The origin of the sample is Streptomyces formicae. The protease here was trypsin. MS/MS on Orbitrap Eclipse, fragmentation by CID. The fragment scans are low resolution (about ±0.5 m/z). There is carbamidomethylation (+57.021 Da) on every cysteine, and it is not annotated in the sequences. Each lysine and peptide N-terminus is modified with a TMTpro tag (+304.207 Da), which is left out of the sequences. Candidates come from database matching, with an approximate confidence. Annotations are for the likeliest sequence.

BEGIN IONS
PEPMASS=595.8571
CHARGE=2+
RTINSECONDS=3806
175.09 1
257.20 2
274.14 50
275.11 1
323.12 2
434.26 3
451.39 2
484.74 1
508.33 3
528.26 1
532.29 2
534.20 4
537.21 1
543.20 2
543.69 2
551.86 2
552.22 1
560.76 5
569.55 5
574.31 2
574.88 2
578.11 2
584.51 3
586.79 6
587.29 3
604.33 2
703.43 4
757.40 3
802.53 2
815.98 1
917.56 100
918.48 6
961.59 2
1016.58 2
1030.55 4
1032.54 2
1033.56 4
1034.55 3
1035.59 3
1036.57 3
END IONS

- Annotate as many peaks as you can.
  175.09 (y(1) +R); 274.14 (y(2) +V); 757.40 (y(7)); 434.26 (b(1) +E); 604.33 (b(3) +GL); 703.43 (b(4) +V); 802.53 (b(5) +V); 917.56 (b(6) +D); 1016.58 (b(7) +V); 586.79 (precursor-H2O 2+); 918.48 (b(6) isotope)

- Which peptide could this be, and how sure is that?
  EGLVVDVR (very strong)

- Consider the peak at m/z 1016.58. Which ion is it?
  The peak at m/z 1016.58 is the ion b(7), which here means the first 7 residues (EGLVVDV), charge 1+.

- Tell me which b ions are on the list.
  b1, b3, b4, b5, b6 and b7.